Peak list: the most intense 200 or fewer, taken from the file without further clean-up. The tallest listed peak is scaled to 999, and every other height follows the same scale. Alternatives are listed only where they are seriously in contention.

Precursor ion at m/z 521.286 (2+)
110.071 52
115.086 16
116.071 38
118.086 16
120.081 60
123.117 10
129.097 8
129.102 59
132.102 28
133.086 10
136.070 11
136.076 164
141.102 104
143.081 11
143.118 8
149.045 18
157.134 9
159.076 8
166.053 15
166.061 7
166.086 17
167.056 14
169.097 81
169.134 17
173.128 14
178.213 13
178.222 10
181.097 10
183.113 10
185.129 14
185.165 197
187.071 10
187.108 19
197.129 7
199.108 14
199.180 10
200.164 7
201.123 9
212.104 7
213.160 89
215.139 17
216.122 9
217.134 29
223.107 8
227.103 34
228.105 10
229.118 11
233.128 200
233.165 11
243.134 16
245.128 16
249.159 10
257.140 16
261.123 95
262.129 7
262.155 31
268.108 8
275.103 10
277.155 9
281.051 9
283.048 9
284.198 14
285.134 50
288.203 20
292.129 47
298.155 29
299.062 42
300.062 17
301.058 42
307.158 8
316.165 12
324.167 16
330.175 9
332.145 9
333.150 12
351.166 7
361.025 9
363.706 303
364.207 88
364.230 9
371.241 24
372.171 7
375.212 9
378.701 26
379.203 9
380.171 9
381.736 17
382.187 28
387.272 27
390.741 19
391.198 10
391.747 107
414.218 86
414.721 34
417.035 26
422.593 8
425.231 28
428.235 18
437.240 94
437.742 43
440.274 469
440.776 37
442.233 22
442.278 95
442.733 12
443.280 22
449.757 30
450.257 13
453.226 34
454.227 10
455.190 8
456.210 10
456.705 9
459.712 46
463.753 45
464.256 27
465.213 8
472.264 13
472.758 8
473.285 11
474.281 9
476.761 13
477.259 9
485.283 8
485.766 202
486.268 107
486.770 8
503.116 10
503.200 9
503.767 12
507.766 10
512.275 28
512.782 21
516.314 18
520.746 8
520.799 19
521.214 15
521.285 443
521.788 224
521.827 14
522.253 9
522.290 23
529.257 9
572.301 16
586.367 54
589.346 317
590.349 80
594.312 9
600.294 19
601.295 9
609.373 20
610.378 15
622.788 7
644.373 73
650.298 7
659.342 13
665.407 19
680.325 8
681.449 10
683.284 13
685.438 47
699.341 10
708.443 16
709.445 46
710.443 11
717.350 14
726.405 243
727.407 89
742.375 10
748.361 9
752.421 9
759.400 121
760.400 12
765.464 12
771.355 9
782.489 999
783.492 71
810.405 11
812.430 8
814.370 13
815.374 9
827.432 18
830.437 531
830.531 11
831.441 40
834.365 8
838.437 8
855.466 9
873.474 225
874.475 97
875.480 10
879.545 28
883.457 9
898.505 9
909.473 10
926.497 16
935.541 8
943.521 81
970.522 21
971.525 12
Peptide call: APFHFARVP (prob. 0.99)
Modified residues: none; Formula: C51H72N14O10; Calculated monoisotopic mass: 1040.5556 Da; Explained intensity: 41%; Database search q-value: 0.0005; Taxon: Homo sapiens; Observed mass: 1040.557 Da; Order not fixed by the main ion series: none
Fragment ions:
* 116.071 = y1
* 215.139 = y2
* 371.241 = y3
* 442.278 = y4
* 589.346 = y5
* 726.405 = y6
* 363.706 = y6^2+
* 873.474 = y7
* 437.240 = y7^2+
* 970.522 = y8
* 485.766 = y8^2+
* 169.097 = b2
* 316.165 = b3
* 453.226 = b4
* 600.294 = b5
* 827.432 = b7
* 414.218 = b7^2+
* 926.497 = b8
* 463.753 = b8^2+
* 197.129 = y2-18
* 298.155 = b3-18
* 810.405 = b7-17
* 909.473 = b8-17
* 141.102 = a2
* 425.231 = a4
* 572.301 = a5
* 898.505 = a8
* 512.275 = precursor-18^2+
* 521.285 = precursor^2+
* 375.212 = int(FAR)
* 382.187 = int(PFH)
* 474.281 = int(FARV)
* 529.257 = int(PFHF)
* 110.071 = imm H
* 120.081 = imm F
* 364.207 = y6^2+ isotope
* 414.721 = b7^2+ isotope
* 437.742 = y7^2+ isotope
* 443.280 = y4 isotope
* 454.227 = b4 isotope
* 464.256 = b8^2+ isotope
* 486.268 = y8^2+ isotope
* 486.770 = y8^2+ 2nd isotope
* 512.782 = precursor-18^2+ isotope
* 521.788 = precursor^2+ isotope
* 522.290 = precursor^2+ 2nd isotope
* 590.349 = y5 isotope
* 601.295 = b5 isotope
* 727.407 = y6 isotope
* 874.475 = y7 isotope
* 875.480 = y7 2nd isotope
* 971.525 = y8 isotope

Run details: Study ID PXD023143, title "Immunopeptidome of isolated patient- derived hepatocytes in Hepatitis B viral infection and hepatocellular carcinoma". Species: Homo sapiens. The peptides were not produced by a protease digestion step. Measured on Orbitrap Fusion Lumos (HCD).